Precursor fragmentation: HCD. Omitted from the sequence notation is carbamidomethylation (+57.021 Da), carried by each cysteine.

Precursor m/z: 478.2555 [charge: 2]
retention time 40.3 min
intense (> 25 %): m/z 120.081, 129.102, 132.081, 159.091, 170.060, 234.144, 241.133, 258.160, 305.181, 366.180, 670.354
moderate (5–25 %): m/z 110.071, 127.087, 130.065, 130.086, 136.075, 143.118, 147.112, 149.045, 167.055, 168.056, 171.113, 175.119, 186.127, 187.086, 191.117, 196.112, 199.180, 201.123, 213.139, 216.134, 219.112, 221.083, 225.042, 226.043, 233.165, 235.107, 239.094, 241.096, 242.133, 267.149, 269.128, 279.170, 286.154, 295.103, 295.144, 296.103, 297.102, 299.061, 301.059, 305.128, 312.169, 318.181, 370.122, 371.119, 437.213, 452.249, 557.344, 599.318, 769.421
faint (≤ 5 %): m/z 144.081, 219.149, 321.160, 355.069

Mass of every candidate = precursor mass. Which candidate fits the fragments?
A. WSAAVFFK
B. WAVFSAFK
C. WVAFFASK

WVAFFASK, labeled C. How many b and y ions match? 2 for A, 4 for B and 8 for C.

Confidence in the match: 99%
Marked peaks: immonium F at 120.081; immonium W at 159.091; a2+ at 258.160; y6+ at 670.354; y2+ at 234.144; y1-H2O+ at 129.102; y3+ at 305.181; internal AFF at 366.180; y4+ at 452.249; internal AF at 219.112; y7+ at 769.421; y1+ at 147.112; y5+ at 599.318; internal VA-CO at 143.118; y1-NH3+ at 130.086; internal AF-CO at 191.117; y2-H2O+ at 216.134; b2+ at 286.154; internal VAF at 318.181; internal FF at 295.144; internal VA at 171.113; internal FF-CO at 267.149